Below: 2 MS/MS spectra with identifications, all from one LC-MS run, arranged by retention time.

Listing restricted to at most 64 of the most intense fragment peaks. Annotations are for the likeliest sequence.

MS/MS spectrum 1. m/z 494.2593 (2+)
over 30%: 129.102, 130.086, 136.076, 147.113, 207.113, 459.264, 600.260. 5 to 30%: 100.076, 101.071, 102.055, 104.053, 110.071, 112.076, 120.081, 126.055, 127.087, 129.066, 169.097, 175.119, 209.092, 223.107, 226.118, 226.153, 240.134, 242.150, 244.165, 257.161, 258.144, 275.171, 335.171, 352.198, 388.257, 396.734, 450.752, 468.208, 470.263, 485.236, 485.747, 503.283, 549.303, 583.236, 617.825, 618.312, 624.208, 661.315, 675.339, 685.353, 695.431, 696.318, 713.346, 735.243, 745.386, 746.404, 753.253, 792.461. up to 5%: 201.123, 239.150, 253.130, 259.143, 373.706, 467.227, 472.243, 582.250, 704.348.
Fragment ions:
y1	147.113
y2	275.171
y3	388.257
y4	503.283
y5	618.312
y6	746.404
y6++	373.706
b4	485.236
b5	600.260
b6	713.346
y1-H2O	129.102
y1-NH3	130.086
y2-H2O	257.161
y2-NH3	258.144
b3-H2O	352.198
b4-H2O	467.227
b4-NH3	468.208
b5-H2O	582.250
b5-NH3	583.236
b6-NH3	696.318
a1	100.076
a6	685.353
p-NH3++	485.747
int KDDI	472.243
immonium Q	101.071
Best candidate: (fo)-VNKDDIQK, 0.90
Calculated monoisotopic mass: 986.5033 Da
Explained intensity: 49%
Precursor neutral mass: 986.504 Da

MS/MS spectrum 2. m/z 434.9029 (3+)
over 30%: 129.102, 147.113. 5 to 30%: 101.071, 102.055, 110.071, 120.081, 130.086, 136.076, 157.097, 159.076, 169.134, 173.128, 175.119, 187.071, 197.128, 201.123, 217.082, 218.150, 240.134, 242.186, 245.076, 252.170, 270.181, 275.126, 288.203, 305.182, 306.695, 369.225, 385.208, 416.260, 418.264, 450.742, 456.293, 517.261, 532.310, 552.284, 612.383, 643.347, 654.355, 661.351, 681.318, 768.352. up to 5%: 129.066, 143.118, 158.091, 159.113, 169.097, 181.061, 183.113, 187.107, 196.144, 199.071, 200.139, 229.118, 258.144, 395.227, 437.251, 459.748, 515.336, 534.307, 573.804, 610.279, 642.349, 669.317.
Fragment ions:
y1	147.113
y2	218.150
y3	305.182
y4	418.264
y5	532.310
y6	661.351
y7++	395.227
y8++	459.748
y9++	517.261
y10++	573.804
b1	157.097
b2	270.181
b3	385.208
b5	642.349
y1-NH3	130.086
y2-H2O	200.139
y2-NH3	201.123
y5-NH3++	258.144
y6-H2O	643.347
y8-H2O++	450.742
b2-H2O	252.170
a1	129.102
a2	242.186
int SA	159.076
int DE-CO	217.082
int LD	229.118
int DE	245.076
immonium E	102.055
Best candidate: (fo)-KLDEKENLSAK, 0.85 / another sequence or form, 0.15
Calculated monoisotopic mass: 1301.6827 Da
Explained intensity: 58%
From protein: SUMO-activating enzyme subunit 2 (UBA2, Q9UBT2)
Position in protein: 613-623
Precursor neutral mass: 1301.687 Da

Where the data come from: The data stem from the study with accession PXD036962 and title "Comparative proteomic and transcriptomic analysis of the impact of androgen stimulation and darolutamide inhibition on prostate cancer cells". The material is from Homo sapiens. VCaP cells lysed in 5% SDS, trypsin digestion (S-trap), high-pH reverse phase fractionation into 6 fractions, 2 h nanoLC-MS/MS on Q Exactive Plus, label-free quantification with MaxQuant. Conditions of this sample: strain: VCaP; material: prostate cancer cell line. The digest was prepared with trypsin. Recorded with HCD fragmentation (instrument: Q Exactive Plus).